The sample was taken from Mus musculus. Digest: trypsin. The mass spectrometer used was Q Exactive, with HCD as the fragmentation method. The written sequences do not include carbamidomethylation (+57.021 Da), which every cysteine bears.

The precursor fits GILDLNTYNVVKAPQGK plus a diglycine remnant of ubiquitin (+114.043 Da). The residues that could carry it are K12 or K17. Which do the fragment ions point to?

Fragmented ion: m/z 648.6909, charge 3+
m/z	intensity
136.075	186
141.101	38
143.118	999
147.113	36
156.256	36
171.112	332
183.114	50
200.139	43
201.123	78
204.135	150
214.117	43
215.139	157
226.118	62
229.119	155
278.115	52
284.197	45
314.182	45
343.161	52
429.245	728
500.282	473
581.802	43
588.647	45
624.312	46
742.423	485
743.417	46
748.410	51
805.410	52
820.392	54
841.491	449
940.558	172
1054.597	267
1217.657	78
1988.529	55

The site of modification is K12; the peptide is GILDLNTYNVVK(gg)APQGK. Looking at y2 at 204.135, y4 at 429.245 and y5 at 500.282, the match is with K12, not with K17.

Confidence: 0.99
Marked peaks: y1 = 147.113 | y2 = 204.135 | y4 = 429.245 | y5 = 500.282 | y6 = 742.423 | y7 = 841.491 | y8 = 940.558 | y9 = 1054.597 | y10 = 1217.657 | b2 = 171.112 | b3 = 284.197 | y3-H2O = 314.182 | a2 = 143.118 | int(LD-CO) = 201.123 | int(NV) = 214.117 | int(PQ) = 226.118 | int(LD) = 229.119 | int(YN) = 278.115 | int(DLN) = 343.161 | imm. Y = 136.075